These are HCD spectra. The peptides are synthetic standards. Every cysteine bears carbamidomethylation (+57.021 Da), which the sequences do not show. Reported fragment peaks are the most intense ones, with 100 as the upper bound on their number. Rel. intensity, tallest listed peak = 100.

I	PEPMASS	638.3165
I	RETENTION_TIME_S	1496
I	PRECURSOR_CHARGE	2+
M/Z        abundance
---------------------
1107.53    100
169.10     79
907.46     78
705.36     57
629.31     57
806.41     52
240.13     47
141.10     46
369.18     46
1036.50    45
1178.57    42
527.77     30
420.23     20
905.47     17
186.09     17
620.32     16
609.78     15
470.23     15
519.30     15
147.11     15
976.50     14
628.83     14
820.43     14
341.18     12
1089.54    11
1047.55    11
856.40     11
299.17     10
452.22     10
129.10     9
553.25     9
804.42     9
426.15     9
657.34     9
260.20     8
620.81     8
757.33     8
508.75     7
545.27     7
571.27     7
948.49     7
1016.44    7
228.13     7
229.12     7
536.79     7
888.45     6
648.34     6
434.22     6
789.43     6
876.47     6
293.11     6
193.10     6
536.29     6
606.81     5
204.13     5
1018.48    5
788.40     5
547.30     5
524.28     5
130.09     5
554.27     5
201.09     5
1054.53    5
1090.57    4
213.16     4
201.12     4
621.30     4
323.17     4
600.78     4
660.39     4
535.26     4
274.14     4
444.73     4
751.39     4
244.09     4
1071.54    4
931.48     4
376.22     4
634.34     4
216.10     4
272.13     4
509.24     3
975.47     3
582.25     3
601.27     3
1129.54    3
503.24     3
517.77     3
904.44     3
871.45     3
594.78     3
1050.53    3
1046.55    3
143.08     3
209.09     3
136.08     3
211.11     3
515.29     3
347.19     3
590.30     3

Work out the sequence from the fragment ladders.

The precursor ion at m/z 638.3165 carries charge 2+, so its neutral mass is 1274.618 Da.

We read the y series from the C-terminus, starting from water plus a proton (19.018):
y1 147.11: +128.09 = K
y2 260.20: +113.09 = L/I
y3 420.23: +160.03 = C(+57.02)
y4 519.30: +99.07 = V
y5 648.34: +129.04 = E
y6 705.36: +57.02 = G
y7 806.41: +101.05 = T
y8 907.46: +101.05 = T
y9 1036.50: +129.04 = E
y10 1107.53: +71.03 = A
y11 1178.57: +71.04 = A
The last y ion falls 97.06 short of MH+, which corresponds to P

b ladder, read from the N-terminal end, beginning with a proton (1.007):
b2 169.10: +168.09 = a gap consistent with A + P
b3 240.13: +71.03 = A
b4 369.18: +129.05 = E
b5 470.23: +101.05 = T
b6 571.27: +101.04 = T
b 757.33: +186.06 = a gap consistent with W, or A + D, or E + G
b 856.40: +99.07 = V
b 1016.44: +160.04 = C(+57.02)
From: last b ion; to: whole peptide (MH+ - H2O); difference: 241.18 = a gap consistent with K + L/I

PAAETTGEVCLK is the matched peptide, and its calculated mass is 1274.618 Da. The steps do not tell L from I, so the letters chosen there are not shown by the ladders.

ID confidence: high
Peak annotations: 1107.53 = y10, 169.10 = b2, 907.46 = y8, 705.36 = y6, 629.31 = precursor-H2O++, 806.41 = y7, 240.13 = b3, 141.10 = a2, 369.18 = b4, 1036.50 = y9, 1178.57 = y11, 420.23 = y3, 470.23 = b5, 519.30 = y4, 147.11 = y1, 341.18 = a4, 856.40 = b9, 452.22 = b5-H2O, 129.10 = y1-H2O, 260.20 = y2, 757.33 = b8, 545.27 = y10-H2O++, 571.27 = b6, 1016.44 = b10, 229.12 = internal-EV, 648.34 = y5, 1018.48 = y9-H2O, 788.40 = y7-H2O, 130.09 = y1-NH3, 554.27 = y10++, 201.09 = internal-AE, 201.12 = internal-EV-CO, 272.13 = internal-AAE, 143.08 = internal-AA, 211.11 = internal-EV-H2O